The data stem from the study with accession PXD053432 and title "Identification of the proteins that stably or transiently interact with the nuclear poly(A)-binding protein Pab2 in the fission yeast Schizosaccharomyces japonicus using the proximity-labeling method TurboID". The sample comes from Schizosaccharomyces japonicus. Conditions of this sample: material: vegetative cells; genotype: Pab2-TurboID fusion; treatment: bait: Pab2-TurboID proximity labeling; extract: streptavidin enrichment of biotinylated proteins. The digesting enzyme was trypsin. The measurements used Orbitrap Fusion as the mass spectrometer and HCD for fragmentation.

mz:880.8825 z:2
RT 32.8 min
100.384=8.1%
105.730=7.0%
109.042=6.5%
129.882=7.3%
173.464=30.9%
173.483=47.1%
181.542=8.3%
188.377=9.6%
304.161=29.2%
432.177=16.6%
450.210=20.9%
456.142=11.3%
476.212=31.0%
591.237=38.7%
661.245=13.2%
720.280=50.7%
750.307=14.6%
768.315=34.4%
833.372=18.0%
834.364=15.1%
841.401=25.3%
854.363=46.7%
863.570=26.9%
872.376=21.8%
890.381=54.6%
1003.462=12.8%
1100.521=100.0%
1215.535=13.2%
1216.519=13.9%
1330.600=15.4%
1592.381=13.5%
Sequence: TSNENDPLGLEN(deam)GDER [99%]
Modifications: deamidation on N12; Error: +0.4 ppm; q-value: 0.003; Neutral mass: 1759.750 Da
Assignments: 304.161 (y2), 476.212 (y4), 591.237 (y5), 720.280 (y6), 833.372 (y7), 890.381 (y8), 1003.462 (y9), 1100.521 (y10), 1215.535 (y11), 432.177 (b4), 661.245 (b6), 854.363 (b8-17), 872.376 (parent-17^2+)